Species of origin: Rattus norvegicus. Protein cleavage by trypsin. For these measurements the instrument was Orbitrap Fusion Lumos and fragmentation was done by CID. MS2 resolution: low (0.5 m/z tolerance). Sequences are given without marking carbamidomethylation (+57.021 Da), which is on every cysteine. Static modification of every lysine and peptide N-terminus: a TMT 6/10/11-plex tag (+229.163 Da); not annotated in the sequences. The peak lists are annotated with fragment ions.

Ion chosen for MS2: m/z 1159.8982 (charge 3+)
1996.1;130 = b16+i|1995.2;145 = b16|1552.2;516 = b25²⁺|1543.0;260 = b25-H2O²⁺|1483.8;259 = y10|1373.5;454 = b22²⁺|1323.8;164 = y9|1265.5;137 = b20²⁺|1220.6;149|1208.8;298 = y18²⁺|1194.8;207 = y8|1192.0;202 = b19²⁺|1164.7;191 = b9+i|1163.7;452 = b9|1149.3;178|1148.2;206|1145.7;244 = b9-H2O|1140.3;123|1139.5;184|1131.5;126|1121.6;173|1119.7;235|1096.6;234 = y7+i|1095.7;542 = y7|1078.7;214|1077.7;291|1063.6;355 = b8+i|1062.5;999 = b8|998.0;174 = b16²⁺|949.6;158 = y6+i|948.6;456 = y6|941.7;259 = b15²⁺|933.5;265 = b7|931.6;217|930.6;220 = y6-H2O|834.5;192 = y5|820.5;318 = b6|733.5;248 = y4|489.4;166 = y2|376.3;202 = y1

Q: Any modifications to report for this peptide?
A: Nope.

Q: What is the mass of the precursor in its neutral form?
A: The m/z less the proton mass (1.00728), all multiplied by 3, is 3476.673 Da.

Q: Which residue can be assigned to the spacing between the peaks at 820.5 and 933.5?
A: With a residue mass of 113.1, leucine or isoleucine (L/I) matches the gap of 113.0.

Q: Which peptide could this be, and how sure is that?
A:
* STEASDLETPEYTDLICEVFNTEDLK | 0.99

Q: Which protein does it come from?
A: Histidine-rich glycoprotein (Hrg, Q99PS8), residues 223 to 248.

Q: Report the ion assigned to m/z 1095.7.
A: m/z 1095.7 is labelled y7, which refers to the last 7 residues (FNTEDLK), charge 1+.

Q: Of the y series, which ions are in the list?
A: y1, y2, y4, y5, y6, y7, y8, y9, y10 and y18.